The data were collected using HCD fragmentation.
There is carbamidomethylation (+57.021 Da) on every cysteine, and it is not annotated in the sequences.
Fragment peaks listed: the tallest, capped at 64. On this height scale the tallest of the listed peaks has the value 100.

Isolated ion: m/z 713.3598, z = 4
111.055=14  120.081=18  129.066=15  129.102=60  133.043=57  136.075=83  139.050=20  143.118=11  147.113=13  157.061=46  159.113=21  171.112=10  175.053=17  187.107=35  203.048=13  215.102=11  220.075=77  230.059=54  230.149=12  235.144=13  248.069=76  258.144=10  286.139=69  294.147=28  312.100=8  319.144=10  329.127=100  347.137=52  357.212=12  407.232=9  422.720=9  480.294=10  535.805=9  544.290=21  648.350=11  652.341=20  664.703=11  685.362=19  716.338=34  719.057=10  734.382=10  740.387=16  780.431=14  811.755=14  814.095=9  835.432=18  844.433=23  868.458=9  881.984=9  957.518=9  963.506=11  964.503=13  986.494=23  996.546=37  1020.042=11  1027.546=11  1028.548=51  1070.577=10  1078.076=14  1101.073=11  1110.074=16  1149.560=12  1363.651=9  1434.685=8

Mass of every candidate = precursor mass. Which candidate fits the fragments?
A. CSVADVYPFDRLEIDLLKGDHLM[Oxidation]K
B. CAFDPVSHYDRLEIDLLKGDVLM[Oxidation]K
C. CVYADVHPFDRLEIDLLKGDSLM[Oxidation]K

A, i.e. CSVADVYPFDRLEIDLLKGDHLM[Oxidation]K. Matching the b and y ions to the spectrum gives 17 for A, 3 for B and 3 for C.

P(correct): 0.99
Peak labels: 120.081 (F immonium); 129.102 (y1-H2O); 133.043 (a1); 136.075 (Y immonium); 143.118 (int VA-CO); 147.113 (y1); 159.113 (int SV-CO); 171.112 (int VA); 187.107 (int SV); 215.102 (int DV); 220.075 (a2); 230.059 (b2-H2O); 230.149 (y2-CH4SO); 248.069 (b2); 258.144 (int SVA); 286.139 (int VAD); 294.147 (y2); 319.144 (a3); 329.127 (b3-H2O); 347.137 (b3); 407.232 (y3); 422.720 (y7^2); 480.294 (y4-CH4SO); 535.805 (y9^2); 544.290 (y4); 652.341 (y6-CH4SO); 716.338 (y6); 740.387 (y18^3); 780.431 (y7-CH4SO); 811.755 (y20^3); 835.432 (y21^3); 844.433 (y7); 868.458 (y22^3); 957.518 (y8); 996.546 (y17-CH4SO^2); 1020.042 (y17-NH3^2); 1028.548 (y17^2); 1078.076 (y18-CH4SO^2); 1101.073 (y18-H2O^2); 1110.074 (y18^2)